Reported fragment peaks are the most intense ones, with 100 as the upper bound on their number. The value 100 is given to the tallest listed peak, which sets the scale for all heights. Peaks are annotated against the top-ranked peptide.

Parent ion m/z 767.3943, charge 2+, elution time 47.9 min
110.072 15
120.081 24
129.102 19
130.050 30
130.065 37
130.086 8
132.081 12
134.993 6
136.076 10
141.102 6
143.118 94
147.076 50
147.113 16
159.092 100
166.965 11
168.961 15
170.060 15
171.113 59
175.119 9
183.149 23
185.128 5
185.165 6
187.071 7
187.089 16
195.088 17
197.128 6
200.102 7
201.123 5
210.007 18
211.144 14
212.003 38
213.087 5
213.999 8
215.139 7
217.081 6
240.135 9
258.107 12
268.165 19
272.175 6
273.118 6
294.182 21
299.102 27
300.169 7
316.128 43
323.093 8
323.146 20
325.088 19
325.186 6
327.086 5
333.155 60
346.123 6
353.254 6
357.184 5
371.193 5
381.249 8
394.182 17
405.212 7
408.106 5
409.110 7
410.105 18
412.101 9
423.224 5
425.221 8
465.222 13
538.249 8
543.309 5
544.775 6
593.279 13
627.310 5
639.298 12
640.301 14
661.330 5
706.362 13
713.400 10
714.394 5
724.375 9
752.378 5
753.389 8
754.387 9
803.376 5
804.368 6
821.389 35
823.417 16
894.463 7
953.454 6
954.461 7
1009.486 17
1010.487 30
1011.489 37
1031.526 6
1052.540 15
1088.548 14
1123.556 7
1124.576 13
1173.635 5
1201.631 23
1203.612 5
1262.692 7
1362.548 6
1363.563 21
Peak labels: 159.092 [Imm-W], 333.155 [y2], 147.076 [y1], 316.128 [y2-NH3], 821.389 [b8], 130.050 [y1-NH3], 1201.631 [b12], 323.146 [b3], 268.165 [int PLG], 195.088 [b2], 394.182 [b4], 1052.540 [y9-NH3], 110.072 [Imm-H], 1088.548 [b11], 465.222 [b5], 593.279 [b6], 706.362 [b7], 713.400 [y6], 381.249 [int PLGL], 1031.526 [b10], 544.775 [b11++], 804.368 [b8-NH3], 1173.635 [a12], 803.376 [b8-H2O]
Best candidate: GHQAAQLDPLGLWQ
Reliability: 0.99
Modifications: none; Formula: C69H104N20O20; Calculated monoisotopic mass: 1532.7736 Da; Explained intensity: 36%; Specificity: one end was not made by the enzyme

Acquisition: The digest was prepared with trypsin. Acquisition was done on Q Exactive.